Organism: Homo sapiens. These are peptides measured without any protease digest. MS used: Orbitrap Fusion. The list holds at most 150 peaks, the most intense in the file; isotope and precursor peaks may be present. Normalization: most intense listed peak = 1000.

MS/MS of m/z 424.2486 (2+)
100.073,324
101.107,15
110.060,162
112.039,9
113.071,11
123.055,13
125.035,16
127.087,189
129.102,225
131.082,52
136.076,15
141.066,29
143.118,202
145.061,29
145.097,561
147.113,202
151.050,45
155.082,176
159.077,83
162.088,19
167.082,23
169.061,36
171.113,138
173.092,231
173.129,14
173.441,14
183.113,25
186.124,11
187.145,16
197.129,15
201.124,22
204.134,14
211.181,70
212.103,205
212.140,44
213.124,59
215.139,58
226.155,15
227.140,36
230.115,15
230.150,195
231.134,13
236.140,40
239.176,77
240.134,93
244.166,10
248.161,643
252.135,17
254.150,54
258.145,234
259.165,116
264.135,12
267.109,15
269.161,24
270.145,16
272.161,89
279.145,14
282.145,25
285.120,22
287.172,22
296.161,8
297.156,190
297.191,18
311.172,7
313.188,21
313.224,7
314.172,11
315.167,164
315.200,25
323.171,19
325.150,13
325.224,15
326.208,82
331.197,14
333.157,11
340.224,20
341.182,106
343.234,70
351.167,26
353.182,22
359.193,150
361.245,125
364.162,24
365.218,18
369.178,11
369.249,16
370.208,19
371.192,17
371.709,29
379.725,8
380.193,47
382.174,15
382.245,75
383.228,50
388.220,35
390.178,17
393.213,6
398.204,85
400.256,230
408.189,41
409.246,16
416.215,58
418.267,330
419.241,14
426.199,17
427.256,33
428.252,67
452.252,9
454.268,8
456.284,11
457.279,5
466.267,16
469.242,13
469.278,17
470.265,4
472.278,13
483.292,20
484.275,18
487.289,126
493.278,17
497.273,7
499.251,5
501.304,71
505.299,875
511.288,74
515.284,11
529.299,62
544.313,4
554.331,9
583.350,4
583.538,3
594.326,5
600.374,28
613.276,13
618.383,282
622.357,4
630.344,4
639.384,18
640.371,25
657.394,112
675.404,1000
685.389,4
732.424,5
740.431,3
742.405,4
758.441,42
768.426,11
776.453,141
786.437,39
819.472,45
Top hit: ATGLSGLTK (0.99)
PTMs: none; Molecular formula: C36H66N10O13; Precursor error: +1.8 ppm; Cleavages seen: 8 of 8; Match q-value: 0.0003; Protein: Interferon alpha-inducible protein 27, mitochondrial (IFI27, P40305); Organism: Homo sapiens; Neutral mass: 846.483 Da; Order taken from the database: none
Fragment ions: 101.11 imm. K, 129.10 y1-H2O, 131.08 internal-TG-CO, 141.07 internal-TG-H2O, 143.12 internal-GL-CO, 145.06 internal-SG, 145.10 a2, 147.11 y1, 155.08 b2-H2O, 159.08 internal-TG, 171.11 internal-GL, 173.09 b2, 187.15 internal-LT-CO, 197.13 internal-LT-H2O, 201.12 y4-NH3++, 212.10 b3-H2O, 215.14 internal-LT, 230.12 b3, 230.15 y2-H2O, 231.13 y2-NH3, 240.13 internal-GLS-H2O, 248.16 y2, 254.15 internal-TGL-H2O, 258.15 internal-GLS, 272.16 internal-TGL, 315.17 internal-GLSG, 343.23 y3-H2O, 359.19 internal-TGLS, 361.25 y3, 379.73 y8-H2O++, 400.26 y4-H2O, 418.27 y4, 469.24 b6-H2O, 487.29 y5-H2O, 505.30 y5, 600.37 y6-H2O, 618.38 y6, 657.39 y7-H2O, 675.40 y7, 758.44 y8-H2O, 776.45 y8